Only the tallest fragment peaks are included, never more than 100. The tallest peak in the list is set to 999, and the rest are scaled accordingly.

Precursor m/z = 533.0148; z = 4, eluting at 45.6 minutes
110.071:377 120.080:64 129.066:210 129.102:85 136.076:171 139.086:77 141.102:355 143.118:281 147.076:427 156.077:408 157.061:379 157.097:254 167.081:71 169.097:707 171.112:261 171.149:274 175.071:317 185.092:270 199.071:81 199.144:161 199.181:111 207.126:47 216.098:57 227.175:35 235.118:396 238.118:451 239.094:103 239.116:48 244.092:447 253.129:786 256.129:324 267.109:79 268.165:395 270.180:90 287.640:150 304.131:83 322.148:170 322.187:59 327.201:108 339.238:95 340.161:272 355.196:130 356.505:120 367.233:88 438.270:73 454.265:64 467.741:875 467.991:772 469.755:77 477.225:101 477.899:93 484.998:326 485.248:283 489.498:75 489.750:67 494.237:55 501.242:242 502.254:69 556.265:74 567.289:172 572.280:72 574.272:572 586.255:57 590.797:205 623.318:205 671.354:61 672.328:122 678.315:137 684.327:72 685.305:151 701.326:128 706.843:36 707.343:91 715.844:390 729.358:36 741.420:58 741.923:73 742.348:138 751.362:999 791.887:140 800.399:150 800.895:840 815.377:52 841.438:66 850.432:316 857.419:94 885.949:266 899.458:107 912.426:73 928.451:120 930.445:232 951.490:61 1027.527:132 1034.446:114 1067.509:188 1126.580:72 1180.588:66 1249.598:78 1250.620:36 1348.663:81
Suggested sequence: SSSPAVVASYLHEVQPHSPH
Reliability: 99%
Mods: none; Elemental formula: C94H141N27O30; Theoretical neutral mass: 2128.0338 Da; Intensity explained: 79%; Bond coverage: 16 of 19; Protein: KN motif and ankyrin repeat domain-containing protein 4 (KANK4, Q5T7N3); Organism: Homo sapiens
Peaks accounted for: 156.077 (y1) | 253.129 (y2) | 340.161 (y3) | 477.225 (y4) | 239.116 (y4^2+) | 574.272 (y5) | 287.640 (y5^2+) | 930.445 (y8) | 1067.509 (y9) | 356.505 (y9^3+) | 1180.588 (y10) | 590.797 (y10^2+) | 672.328 (y11^2+) | 715.844 (y12^2+) | 751.362 (y13^2+) | 501.242 (y13^3+) | 800.895 (y14^2+) | 850.432 (y15^2+) | 567.289 (y15^3+) | 885.949 (y16^2+) | 623.318 (y17^3+) | 467.741 (y17^4+) | 489.498 (y18^4+) | 175.071 (b2) | 235.118 (y2-H2O) | 322.148 (y3-H2O) | 556.265 (y5-H2O) | 684.327 (y6-H2O) | 685.305 (y6-NH3) | 912.426 (y8-H2O) | 706.843 (y12-H2O^2+) | 791.887 (y14-H2O^2+) | 157.061 (b2-H2O) | 244.092 (b3-H2O) | 147.076 (a2) | 141.102 (int PA-CO) | 143.118 (int AV-CO) | 157.097 (int SP-CO) | 167.081 (int SP-H2O) | 169.097 (int PA) | 171.112 (int AV) | 171.149 (int VV-CO) | 185.092 (int SP) | 199.144 (int VV) | 238.118 (int SPA-H2O) | 256.129 (int SPA) | 267.109 (int HE) | 268.165 (int PAV) | 270.180 (int AVV) | 355.196 (int SPAV) | 367.233 (int PAVV) | 438.270 (int PAVVA) | 494.237 (int HEVQ) | 110.071 (immonium H) | 136.076 (immonium Y) | 467.991 (y17^4+ iso1) | 489.750 (y18^4+ iso1)

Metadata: The sample was obtained from Homo sapiens. The peptide ions were fragmented by HCD.